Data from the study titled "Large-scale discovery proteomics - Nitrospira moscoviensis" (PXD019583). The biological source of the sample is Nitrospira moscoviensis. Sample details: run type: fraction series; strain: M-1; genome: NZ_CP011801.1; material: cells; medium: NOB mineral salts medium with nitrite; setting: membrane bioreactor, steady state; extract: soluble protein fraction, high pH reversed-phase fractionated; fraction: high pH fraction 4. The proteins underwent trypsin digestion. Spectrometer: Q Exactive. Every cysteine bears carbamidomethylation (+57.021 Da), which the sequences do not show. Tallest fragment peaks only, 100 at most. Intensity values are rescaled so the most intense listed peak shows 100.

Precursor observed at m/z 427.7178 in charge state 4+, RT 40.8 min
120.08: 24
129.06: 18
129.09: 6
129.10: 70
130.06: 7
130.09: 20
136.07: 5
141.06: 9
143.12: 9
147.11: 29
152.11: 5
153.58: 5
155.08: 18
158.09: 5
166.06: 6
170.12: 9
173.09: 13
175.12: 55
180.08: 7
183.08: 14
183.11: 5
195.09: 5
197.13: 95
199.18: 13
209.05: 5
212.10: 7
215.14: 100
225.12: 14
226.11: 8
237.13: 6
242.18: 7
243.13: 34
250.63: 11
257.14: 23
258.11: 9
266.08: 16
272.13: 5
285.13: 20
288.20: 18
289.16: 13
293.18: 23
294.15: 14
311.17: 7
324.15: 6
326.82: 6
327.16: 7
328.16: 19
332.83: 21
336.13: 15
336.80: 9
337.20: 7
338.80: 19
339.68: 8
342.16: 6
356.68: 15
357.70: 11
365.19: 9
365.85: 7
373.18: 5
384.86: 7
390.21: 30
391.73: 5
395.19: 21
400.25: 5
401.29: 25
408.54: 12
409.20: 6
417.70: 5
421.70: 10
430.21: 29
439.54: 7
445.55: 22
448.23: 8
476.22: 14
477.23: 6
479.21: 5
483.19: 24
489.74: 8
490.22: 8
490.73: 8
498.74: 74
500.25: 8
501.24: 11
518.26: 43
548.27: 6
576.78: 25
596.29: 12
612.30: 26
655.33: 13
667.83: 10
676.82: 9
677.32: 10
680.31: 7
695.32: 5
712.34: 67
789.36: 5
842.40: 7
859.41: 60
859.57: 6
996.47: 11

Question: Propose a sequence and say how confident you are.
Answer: ELLEAGVHFGHQTNR
Confidence: 99%

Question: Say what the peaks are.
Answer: immonium F = 120.08; int. AG = 129.06; y1-NH3 = 158.09; y1 = 175.12; int. GH = 195.09; a2 = 215.14; b2-H2O = 225.12; int. VH = 237.13; b2 = 243.13; y4-H2O++ = 250.63; int. HF-CO = 257.14; int. EAG = 258.11; y2-NH3 = 272.13; int. HF = 285.13; y2 = 289.16; int. GVH = 294.15; y5++ = 328.16; y8+++ = 332.83; int. HFG = 342.16; y6++ = 356.68; int. AGVH = 365.19; y9+++ = 365.85; y3-NH3 = 373.18; y10+++ = 384.86; y3 = 390.21; y11+++ = 408.54; y7-NH3++ = 421.70; y7++ = 430.21; int. HFGH = 479.21; y8-NH3++ = 490.22; y8++ = 498.74; y4-H2O = 500.25; y4-NH3 = 501.24; y4 = 518.26; y9++ = 548.27; y10++ = 576.78; y11++ = 612.30; y5 = 655.33; y12++ = 676.82; y12++ iso1 = 677.32; y6-NH3 = 695.32; y6 = 712.34; y7 = 859.41; y8 = 996.47

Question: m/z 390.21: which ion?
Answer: m/z 390.21 is assigned as y3, that is, the last 3 residues (TNR), charge 1+.

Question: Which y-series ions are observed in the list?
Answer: y1, y2, y3, y4, y5, y6, y7, y8, y9, y10, y11 and y12.